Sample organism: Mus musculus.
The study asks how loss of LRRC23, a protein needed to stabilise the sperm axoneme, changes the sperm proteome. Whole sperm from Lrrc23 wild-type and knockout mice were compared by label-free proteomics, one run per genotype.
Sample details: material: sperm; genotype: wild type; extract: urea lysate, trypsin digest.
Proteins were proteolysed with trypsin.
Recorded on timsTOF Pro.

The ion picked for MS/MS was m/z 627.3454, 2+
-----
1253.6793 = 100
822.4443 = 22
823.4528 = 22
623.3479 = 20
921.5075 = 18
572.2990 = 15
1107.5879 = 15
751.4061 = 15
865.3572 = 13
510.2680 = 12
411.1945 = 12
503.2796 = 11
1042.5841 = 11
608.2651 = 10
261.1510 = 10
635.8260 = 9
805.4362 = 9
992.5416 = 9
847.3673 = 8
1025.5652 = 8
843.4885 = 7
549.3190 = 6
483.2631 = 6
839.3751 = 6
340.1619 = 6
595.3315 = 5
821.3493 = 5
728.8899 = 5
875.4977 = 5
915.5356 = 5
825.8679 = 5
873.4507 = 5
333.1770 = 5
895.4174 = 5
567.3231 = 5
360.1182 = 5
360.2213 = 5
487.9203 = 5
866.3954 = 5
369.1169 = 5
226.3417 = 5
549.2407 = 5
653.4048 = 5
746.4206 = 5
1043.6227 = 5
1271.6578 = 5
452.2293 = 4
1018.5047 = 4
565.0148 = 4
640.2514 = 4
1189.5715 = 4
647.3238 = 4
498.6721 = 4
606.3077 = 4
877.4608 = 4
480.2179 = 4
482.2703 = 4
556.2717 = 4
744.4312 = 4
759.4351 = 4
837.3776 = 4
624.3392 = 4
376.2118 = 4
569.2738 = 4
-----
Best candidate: QT[-18.0106]QAVLQAVADK [fairly high, 85%]
Chemical formula: C54H92N16O18
Share of listed intensity explained: 55%
Backbone bonds with an ion: 10 of 11
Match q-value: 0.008
Protein: A-kinase anchor protein 12 (Akap12, Q9WTQ5)
Organism: Mus musculus
Neutral mass: 1252.676 Da
Residues the ladder does not order: Q1-T2
Peak identities: 333.1770: y3 | 340.1619: b3 | 411.1945: b4 | 482.2703: a5 | 503.2796: y5 | 510.2680: b5 | 623.3479: b6 | 744.4312: y7 | 751.4061: b7 | 805.4362: b8-NH3 | 822.4443: b8 | 823.4528: b8+i | 843.4885: y8 | 921.5075: b9 | 992.5416: b10 | 1025.5652: y10-NH3 | 1042.5841: y10 | 1107.5879: b11 | 1253.6793: prec